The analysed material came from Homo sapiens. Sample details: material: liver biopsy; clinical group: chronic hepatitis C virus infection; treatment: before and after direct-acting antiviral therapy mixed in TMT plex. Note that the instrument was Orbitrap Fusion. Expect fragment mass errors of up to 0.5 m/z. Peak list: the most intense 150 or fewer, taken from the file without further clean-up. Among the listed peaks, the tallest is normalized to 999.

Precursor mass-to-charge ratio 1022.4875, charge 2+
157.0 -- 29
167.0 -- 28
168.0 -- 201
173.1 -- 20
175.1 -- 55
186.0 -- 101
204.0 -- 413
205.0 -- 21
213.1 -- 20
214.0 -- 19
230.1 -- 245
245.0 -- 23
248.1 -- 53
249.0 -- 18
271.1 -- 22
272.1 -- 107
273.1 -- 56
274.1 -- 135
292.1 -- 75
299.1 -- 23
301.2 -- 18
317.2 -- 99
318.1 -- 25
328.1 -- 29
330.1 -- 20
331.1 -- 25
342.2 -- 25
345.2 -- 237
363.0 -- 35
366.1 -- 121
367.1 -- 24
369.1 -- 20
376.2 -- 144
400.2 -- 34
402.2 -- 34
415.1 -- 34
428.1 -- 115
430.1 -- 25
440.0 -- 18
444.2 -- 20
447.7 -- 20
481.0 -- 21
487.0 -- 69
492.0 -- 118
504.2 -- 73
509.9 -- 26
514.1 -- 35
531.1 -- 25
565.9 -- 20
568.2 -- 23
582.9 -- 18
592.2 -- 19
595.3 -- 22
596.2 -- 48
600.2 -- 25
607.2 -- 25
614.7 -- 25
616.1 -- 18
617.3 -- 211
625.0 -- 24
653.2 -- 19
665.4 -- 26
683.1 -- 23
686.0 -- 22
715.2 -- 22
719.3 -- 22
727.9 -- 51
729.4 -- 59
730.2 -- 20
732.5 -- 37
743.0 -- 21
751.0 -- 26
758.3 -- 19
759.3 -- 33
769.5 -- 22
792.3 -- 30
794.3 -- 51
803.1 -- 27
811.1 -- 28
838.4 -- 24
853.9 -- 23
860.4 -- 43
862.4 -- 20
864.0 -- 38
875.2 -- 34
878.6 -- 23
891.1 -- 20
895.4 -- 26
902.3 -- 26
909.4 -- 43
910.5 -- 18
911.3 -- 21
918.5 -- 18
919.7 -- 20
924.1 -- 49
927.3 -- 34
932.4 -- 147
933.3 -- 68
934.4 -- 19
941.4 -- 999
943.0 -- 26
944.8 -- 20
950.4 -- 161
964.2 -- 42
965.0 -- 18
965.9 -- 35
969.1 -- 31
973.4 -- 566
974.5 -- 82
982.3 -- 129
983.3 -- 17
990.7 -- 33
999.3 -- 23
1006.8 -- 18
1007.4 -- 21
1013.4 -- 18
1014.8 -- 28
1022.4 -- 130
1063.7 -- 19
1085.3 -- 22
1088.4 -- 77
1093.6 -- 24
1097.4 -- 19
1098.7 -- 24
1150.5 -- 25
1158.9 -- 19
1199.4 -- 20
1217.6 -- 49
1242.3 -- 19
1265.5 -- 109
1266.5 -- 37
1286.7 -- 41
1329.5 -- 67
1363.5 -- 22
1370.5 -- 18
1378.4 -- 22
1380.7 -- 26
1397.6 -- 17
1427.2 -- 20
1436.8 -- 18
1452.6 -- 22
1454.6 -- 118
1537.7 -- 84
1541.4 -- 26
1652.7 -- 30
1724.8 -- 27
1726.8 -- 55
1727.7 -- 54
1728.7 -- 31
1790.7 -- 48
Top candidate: (tmt)-DM(ox)PAS(ph)EDLQDLQK(tmt)
Est. probability: 99%
Not ruled out: none
Modifications: a TMT 6/10/11-plex tag on the N-terminus, oxidation on M2, phosphorylation on S5 and a TMT 6/10/11-plex tag on K13
Calculated monoisotopic mass: 2042.9637 Da
Error: -1.6 ppm
Matched intensity: 16%
Protein: Selenoprotein P (SELENOP, P49908)
Peak labels: 376.2: y(1) | 504.2: y(2) | 617.3: y(3) | 732.5: y(4) | 860.4: y(5) | 1088.4: y(7) | 1217.6: y(8) | 345.2: b(1) | 492.0: b(2) | 1454.6: y(11)-H3PO4 | 729.4: b(5)-H3PO4 | 1329.5: b(10)-H3PO4 | 317.2: a(1) | 730.2: b(5)-H3PO4 isotope